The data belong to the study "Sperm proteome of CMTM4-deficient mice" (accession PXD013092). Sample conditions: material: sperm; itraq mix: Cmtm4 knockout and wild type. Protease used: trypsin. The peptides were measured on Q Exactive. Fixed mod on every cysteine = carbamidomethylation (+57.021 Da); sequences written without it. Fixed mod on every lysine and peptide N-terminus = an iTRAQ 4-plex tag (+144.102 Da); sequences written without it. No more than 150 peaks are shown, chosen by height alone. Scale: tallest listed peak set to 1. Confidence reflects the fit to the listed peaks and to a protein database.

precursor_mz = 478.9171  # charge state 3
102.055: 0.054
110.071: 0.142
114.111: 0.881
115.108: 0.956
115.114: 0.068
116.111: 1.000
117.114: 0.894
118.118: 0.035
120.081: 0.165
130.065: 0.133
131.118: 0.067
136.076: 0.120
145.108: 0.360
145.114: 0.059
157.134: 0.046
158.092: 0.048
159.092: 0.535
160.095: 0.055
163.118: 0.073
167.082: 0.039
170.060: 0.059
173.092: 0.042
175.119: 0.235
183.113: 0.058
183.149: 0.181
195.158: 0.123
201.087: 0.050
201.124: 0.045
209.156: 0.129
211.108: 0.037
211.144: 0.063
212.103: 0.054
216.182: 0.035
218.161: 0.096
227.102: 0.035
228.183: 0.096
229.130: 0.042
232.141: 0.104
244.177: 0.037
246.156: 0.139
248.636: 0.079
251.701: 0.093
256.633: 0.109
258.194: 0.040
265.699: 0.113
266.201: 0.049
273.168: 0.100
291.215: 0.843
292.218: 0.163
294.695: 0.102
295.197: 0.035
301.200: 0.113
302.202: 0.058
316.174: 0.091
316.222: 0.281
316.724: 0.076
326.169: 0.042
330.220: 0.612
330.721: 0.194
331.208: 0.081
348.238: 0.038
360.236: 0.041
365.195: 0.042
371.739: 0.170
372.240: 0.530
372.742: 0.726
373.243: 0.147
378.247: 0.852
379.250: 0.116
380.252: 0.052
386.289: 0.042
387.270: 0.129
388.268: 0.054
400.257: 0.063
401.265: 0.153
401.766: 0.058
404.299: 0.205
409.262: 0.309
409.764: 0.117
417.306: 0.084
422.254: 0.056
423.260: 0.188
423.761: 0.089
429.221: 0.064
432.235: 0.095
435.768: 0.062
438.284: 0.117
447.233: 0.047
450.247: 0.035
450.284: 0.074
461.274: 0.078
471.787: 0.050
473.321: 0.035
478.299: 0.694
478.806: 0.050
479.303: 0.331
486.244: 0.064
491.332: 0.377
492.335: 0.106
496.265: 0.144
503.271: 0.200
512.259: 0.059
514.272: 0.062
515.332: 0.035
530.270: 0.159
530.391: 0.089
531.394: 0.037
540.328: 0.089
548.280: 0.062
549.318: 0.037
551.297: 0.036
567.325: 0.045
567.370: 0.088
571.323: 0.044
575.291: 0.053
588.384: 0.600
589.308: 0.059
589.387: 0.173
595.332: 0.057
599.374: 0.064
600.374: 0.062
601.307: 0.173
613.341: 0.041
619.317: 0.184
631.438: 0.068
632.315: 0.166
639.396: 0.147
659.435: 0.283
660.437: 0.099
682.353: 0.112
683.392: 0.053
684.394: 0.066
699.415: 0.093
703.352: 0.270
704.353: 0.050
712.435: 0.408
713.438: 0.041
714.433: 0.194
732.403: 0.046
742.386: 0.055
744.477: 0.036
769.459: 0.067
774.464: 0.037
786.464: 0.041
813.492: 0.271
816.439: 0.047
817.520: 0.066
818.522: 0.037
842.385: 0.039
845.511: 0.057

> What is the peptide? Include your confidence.
SNTTAIAEAWAR
Assignment confidence: confident, 99%
Competing matches: none

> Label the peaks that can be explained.
- 175.119: y1
- 246.156: y2
- 432.235: y3
- 503.271: y4
- 632.315: y5
- 703.352: y6
- 816.439: y7
- 232.141: b1
- 447.233: b3
- 548.280: b4
- 619.317: b5
- 732.403: b6
- 158.092: y1-NH3
- 229.130: y2-NH3
- 486.244: y4-NH3
- 429.221: b3-H2O
- 530.270: b4-H2O
- 601.307: b5-H2O
- 102.055: immonium E
- 159.092: immonium W
- 145.108: intact tag
- 114.111: tag reporter
- 115.108: tag reporter
- 115.114: tag reporter
- 116.111: tag reporter
- 117.114: tag reporter
- 118.118: tag reporter 13C
- 160.095: immonium W 13C
- 704.353: y6 13C

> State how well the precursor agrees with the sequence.
Calc. m/z 478.9201, error -6.3 ppm.

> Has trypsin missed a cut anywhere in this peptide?
None.

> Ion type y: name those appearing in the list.
y1, y2, y3, y4, y5, y6 and y7.